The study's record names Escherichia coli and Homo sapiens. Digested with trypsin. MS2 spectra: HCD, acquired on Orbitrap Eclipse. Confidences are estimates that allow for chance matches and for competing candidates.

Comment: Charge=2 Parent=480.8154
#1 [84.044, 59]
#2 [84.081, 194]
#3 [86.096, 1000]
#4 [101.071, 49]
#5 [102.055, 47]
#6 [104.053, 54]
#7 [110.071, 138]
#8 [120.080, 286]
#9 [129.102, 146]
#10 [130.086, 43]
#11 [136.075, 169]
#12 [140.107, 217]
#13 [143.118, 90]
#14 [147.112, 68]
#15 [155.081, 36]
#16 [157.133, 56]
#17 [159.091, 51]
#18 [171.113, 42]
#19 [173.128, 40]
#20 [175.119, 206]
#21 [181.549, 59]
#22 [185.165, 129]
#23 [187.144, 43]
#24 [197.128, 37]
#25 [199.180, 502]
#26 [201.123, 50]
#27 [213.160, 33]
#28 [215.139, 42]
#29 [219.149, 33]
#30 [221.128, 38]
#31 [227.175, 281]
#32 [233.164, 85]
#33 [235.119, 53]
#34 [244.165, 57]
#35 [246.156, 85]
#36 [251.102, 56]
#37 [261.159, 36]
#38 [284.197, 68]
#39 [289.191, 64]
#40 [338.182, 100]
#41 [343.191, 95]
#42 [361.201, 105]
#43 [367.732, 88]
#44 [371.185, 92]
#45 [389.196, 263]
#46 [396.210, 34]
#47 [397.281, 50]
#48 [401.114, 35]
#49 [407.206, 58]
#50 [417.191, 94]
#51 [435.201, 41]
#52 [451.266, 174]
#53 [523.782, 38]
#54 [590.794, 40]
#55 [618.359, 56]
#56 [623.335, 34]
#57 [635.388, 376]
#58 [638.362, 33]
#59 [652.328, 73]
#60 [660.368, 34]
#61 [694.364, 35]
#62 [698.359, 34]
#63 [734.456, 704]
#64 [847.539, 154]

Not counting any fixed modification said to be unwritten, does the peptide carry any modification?
Yes, modified as follows: propionylation on K4.

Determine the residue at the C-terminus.
Arginine [R].

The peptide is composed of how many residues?
Number of residues: 7.

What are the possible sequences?
LLVK(prop)LYR
Confidence: 0.90
Could also be: none close

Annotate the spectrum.
y1 = 175.119, y2 = 338.182, y3 = 451.266, y4 = 635.388, y5 = 734.456, y5++ = 367.732, y6 = 847.539, b2 = 227.175, y4-NH3 = 618.359, a2 = 199.180, int LV-CO = 185.165, int LV = 213.160, int VK(prop) = 284.197, int LVK(prop) = 397.281, L/I immonium = 86.096, Y immonium = 136.075

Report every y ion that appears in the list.
y1, y2, y3, y4, y5 and y6.

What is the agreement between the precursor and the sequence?
With a calculated m/z of 480.8157, the error comes to -0.6 ppm.